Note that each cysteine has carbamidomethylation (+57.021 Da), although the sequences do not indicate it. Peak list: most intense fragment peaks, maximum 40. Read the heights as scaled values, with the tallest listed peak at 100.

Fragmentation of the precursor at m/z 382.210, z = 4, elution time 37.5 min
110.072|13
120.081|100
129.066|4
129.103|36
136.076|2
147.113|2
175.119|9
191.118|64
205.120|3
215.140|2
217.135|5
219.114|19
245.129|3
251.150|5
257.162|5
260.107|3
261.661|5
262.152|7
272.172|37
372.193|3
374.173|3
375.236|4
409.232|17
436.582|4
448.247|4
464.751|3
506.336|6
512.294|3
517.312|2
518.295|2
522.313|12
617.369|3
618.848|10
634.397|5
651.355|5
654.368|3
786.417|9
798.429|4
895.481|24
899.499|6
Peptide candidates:
1. AFAGGVKPFELHPR, 90%
PTMs: none
Calculated monoisotopic mass: 1524.8201 Da
Bonds covered: 10 of 13
Taxon: Homo sapiens
Explained peaks:
110.072|13 "H immonium"
120.081|100 "F immonium"
129.066|4 "internal AG"
129.103|36 "unassigned"
136.076|2 "unassigned"
147.113|2 "unassigned"
175.119|9 "y1"
191.118|64 "a2"
205.120|3 "y3 2+"
215.140|2 "unassigned"
217.135|5 "internal PF-CO"
219.114|19 "b2"
245.129|3 "internal PF"
251.150|5 "internal LH"
257.162|5 "unassigned"
260.107|3 "unassigned"
261.661|5 "y4 2+"
262.152|7 "a3"
272.172|37 "y2"
372.193|3 "unassigned"
374.173|3 "internal PFE"
375.236|4 "unassigned"
409.232|17 "y3"
436.582|4 "y12 3+"
448.247|4 "y7 2+"
464.751|3 "unassigned"
506.336|6 "unassigned"
512.294|3 "y8 2+"
517.312|2 "unassigned"
518.295|2 "unassigned"
522.313|12 "y4"
617.369|3 "unassigned"
618.848|10 "y11 2+"
634.397|5 "unassigned"
651.355|5 "y5"
654.368|3 "y12 2+"
786.417|9 "unassigned"
798.429|4 "y6"
895.481|24 "y7"
899.499|6 "unassigned"

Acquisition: Taxonomy: Homo sapiens. The peptide ions were fragmented by HCD.